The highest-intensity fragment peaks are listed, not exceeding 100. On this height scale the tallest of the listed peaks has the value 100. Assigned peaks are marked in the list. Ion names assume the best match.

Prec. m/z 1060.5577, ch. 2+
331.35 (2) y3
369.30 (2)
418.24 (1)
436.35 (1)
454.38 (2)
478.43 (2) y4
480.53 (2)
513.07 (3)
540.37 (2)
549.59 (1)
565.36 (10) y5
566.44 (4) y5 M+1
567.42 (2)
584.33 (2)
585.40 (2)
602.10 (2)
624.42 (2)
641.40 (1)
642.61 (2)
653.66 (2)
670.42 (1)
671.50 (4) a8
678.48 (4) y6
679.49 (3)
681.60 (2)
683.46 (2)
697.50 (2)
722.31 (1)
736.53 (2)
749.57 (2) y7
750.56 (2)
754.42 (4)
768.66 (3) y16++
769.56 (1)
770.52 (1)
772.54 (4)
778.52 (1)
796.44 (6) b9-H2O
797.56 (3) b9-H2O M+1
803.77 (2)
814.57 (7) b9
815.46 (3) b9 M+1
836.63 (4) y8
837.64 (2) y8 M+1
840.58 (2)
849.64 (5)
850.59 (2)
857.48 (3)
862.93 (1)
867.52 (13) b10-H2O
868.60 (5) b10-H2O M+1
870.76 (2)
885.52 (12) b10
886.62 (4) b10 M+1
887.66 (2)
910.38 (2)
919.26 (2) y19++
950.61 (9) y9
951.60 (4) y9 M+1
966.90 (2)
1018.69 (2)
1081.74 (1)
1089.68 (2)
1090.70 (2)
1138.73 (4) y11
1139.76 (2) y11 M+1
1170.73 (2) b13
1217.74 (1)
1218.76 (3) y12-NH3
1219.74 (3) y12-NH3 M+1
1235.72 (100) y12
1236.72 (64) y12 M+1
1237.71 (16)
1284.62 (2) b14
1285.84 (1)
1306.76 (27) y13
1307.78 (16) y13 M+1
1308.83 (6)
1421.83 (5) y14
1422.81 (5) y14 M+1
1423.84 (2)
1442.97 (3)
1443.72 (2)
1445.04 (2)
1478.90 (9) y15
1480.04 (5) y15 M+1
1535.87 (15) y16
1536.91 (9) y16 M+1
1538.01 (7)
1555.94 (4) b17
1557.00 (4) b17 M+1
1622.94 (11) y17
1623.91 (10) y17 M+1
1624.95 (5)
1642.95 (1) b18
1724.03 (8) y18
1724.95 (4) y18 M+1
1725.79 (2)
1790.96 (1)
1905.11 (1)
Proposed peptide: IGILTSGGDAPGMNSAISFLAK, 99%
Elemental formula: C93H154N24O30S
Precursor error: +1.2 ppm
Intensity explained: 75%
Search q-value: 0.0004
Protein: ATP-dependent 6-phosphofructokinase (pfkA, Q601D3)
Location: 5-26
Taxon: Mesomycoplasma hyopneumoniae
Measured neutral mass: 2119.101 Da
Residues whose order the peaks leave open: I1-I3, G12-M13, L20-K22

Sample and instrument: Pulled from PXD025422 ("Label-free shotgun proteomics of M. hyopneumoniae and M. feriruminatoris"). The study covers Mesomycoplasma hyopneumoniae 232 and Mycoplasma feriruminatoris. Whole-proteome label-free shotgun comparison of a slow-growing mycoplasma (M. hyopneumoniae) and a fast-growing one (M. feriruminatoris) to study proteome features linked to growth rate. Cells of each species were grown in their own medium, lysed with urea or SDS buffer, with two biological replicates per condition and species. Sample conditions: strain: 232; material: cells; medium: Hayflick medium without glucose with 0.5% sodium pyruvate; time: 48 h growth. Cleaved with trypsin. MS instrument: LTQ Orbitrap Velos | fragmentation: CID. Low-resolution MS/MS; allow 0.5 m/z on fragment masses.